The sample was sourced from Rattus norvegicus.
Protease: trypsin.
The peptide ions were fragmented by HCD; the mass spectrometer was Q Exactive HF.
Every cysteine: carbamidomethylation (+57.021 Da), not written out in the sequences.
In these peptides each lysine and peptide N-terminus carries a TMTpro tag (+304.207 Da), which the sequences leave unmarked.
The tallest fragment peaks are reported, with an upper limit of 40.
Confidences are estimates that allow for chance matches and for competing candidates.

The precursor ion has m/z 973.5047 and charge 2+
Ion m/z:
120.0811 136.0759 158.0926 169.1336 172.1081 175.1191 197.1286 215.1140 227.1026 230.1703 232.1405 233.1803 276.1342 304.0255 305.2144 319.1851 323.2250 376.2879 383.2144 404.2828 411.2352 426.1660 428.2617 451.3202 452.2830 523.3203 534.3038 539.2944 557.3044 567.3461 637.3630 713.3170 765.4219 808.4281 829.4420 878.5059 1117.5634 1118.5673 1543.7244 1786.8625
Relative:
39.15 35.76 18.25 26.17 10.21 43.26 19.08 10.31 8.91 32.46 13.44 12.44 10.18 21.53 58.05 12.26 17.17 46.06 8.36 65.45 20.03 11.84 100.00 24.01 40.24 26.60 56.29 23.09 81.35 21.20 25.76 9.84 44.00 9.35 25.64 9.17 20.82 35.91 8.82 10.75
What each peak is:
y1: 175.1191
y2: 232.1405
y4: 428.2617
y5: 557.3044
y10: 1117.5634
b1: 404.2828
b2: 567.3461
b4: 829.4420
y1-NH3: 158.0926
y2-NH3: 215.1140
y4-NH3: 411.2352
y5-H2O: 539.2944
a1: 376.2879
internal-PV-CO: 169.1336
internal-PV: 197.1286
internal-EP: 227.1026
internal-FQ: 276.1342
internal-YFD: 426.1660
immonium F: 120.0811
immonium Y: 136.0759
intact tag: 305.2144
Interpretation: VYFDFQIGDEPVGR
Certainty: 99%
Modifications: only the fixed ones | Mass error: +2.2 ppm | Explained intensity: 63% | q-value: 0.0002 | Taxon: Rattus norvegicus | Precursor neutral mass: 1944.995 Da